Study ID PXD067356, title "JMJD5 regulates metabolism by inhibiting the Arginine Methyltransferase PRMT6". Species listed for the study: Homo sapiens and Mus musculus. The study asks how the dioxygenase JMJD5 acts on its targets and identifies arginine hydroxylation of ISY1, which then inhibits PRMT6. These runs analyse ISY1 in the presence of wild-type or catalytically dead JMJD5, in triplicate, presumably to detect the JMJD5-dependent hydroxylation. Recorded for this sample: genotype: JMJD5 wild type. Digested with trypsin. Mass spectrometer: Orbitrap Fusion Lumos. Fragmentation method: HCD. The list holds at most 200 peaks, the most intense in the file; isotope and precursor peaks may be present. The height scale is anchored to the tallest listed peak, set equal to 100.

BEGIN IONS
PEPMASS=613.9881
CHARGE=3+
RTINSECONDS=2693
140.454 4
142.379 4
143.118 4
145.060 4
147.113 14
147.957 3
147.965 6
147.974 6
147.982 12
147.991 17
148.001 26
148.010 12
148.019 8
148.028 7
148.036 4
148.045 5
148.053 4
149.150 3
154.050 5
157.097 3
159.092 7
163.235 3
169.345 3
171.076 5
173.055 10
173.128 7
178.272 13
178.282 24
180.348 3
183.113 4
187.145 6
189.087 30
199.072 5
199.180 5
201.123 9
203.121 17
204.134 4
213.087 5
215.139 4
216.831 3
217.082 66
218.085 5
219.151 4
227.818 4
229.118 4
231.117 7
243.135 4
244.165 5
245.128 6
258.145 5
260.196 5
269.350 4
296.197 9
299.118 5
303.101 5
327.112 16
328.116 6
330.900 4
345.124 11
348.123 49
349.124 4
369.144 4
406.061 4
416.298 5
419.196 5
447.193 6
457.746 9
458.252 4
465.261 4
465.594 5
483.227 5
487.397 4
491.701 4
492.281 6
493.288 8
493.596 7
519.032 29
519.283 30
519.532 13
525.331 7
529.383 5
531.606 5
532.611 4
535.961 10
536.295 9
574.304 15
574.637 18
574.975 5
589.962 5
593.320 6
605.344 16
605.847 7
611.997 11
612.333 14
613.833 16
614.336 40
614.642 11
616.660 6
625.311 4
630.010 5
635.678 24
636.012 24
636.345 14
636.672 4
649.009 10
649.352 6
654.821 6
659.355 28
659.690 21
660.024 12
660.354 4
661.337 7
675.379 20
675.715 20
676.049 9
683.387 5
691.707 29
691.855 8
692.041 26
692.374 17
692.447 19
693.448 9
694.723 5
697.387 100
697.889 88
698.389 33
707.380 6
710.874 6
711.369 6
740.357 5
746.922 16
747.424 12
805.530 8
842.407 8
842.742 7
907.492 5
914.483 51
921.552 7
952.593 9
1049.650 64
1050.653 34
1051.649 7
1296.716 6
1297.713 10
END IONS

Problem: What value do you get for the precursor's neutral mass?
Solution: 1838.942 Da, obtained as 3 × (m/z − 1.00728).

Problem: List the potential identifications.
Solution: SEMVPSC[Carbamidomethyl]PFIYIIRK
Confidence in the match: near certain

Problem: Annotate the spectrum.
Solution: 147.113 -> y1; 189.087 -> a2; 199.072 -> b2-H2O; 217.082 -> b2; 218.085 -> b2 iso1; 327.112 -> int(PSC[Carbamidomethyl]-H2O); 328.116 -> int(PSC[Carbamidomethyl]-H2O) iso1; 345.124 -> int(PSC[Carbamidomethyl]); 348.123 -> b3; 349.124 -> b3 iso1; 416.298 -> y3; 419.196 -> a4; 447.193 -> b4; 525.331 -> y8^2; 529.383 -> y4; 605.344 -> y9^2; 605.847 -> y9^2 iso1; 692.447 -> y5; 693.448 -> y5 iso1; 697.387 -> y11^2; 697.889 -> y11^2 iso1; 698.389 -> y11^2 iso2; 746.922 -> y12^2; 747.424 -> y12^2 iso1; 805.530 -> y6; 952.593 -> y7; 1049.650 -> y8; 1050.653 -> y8 iso1; 1051.649 -> y8 iso2; 1296.716 -> y10; 1297.713 -> y10 iso1

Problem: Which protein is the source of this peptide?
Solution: Nuclear pore complex protein Nup85 (NUP85, Q9BW27, Homo sapiens), residues 45 to 59.

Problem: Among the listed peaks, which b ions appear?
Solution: b2, b3 and b4.